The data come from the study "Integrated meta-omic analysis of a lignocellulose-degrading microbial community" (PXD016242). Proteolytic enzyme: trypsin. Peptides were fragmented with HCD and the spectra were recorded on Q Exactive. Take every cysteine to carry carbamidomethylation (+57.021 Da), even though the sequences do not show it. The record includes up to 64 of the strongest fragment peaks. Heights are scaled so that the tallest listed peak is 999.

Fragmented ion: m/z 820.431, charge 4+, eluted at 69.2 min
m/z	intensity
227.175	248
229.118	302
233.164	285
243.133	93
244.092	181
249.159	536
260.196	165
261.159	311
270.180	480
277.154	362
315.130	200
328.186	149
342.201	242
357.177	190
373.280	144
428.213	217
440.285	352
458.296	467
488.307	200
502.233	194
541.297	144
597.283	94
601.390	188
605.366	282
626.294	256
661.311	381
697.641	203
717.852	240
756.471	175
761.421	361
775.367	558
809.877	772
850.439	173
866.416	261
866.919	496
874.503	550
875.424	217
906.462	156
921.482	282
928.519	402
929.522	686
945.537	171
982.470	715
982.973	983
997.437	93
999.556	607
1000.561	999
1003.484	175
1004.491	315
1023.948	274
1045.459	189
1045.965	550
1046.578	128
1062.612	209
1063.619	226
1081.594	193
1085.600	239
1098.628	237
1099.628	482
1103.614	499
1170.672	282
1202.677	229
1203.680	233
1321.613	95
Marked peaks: 982.97: b18^2 M+1, 809.88: b15-H2O^2, 982.47: b18^2, 775.37: b14^2, 874.50: y7, 1103.61: y10, 866.92: b16-H2O^2 M+1, 270.18: int. IVG, 928.52: y8-NH3, 661.31: b12^2, 761.42: y6, 866.42: b16-H2O^2, 342.20: int. LDL, 717.85: b13^2, 1085.60: y10-H2O, 1203.68: y11 M+1, 1202.68: y11, 875.42: b16^2, 488.31: y4, 502.23: int. ICLD, 357.18: int. EVGA, 601.39: y5, 945.54: y8, 260.20: y2, 328.19: int. IVD, 373.28: y3, 1321.61: b12, 597.28: b10^2
Leading candidate: SIEDVHFHEVGAIDSIVDIVGTAICLDLLK
Assignment confidence: confident, 99%
Molecular formula: C146H236N36O47S; Calculated monoisotopic mass: 3277.6904 Da; Share of listed intensity explained: 46%; Bonds covered: 15 of 29; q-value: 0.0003; Protein match: Pyridinium-3,5-bisthiocarboxylic acid mononucleotide nickel insertion protein (larC, A3DCC8); Location: 120-149; Organism: Acetivibrio thermocellus; Observed mass: 3277.695 Da